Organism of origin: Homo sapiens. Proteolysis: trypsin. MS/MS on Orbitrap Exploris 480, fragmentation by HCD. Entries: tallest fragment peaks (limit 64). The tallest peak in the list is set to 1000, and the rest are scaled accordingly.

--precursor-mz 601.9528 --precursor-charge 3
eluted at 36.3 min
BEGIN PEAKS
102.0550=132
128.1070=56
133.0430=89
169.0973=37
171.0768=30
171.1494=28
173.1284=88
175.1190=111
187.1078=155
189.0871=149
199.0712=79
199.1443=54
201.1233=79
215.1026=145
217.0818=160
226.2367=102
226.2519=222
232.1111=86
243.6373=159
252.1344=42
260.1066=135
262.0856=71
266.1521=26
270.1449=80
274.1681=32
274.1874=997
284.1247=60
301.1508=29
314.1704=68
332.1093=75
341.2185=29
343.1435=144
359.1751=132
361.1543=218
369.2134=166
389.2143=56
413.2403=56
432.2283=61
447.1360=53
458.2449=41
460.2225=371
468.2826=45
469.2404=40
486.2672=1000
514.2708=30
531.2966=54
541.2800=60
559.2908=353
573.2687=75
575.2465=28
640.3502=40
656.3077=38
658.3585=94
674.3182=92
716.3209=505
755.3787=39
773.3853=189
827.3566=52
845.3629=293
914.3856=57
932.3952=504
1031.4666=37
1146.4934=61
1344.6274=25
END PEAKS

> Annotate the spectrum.
mz,ion
716.3209,y6
932.3952,y8
460.2225,b4
559.2908,b5
845.3629,y7
361.1543,b3
773.3853,b7
343.1435,b3-H2O
359.1751,C[Carbamidomethyl]VV internal
102.0550,E immonium
658.3585,b6
133.0430,C(cam) immonium
173.1284,a2
201.1233,b2
314.1704,VVD internal
432.2283,a4
1146.4934,y10
541.2800,b5-H2O
914.3856,y8-H2O
413.2403,VVVD internal
531.2966,a5
827.3566,y7-H2O
458.2449,C[Carbamidomethyl]VVV internal
640.3502,b6-H2O
755.3787,b7-H2O
1031.4666,y9
1344.6274,y12

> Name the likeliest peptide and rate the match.
VTC[Carbamidomethyl]VVVDVSEEEPDVQ, probable, 90%

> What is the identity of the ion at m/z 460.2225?
mz=460.2225; ion=b4; description=the first 4 residues (VTCV), charge 1+

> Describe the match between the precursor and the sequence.
Expected m/z 601.9487; deviation +6.7 ppm.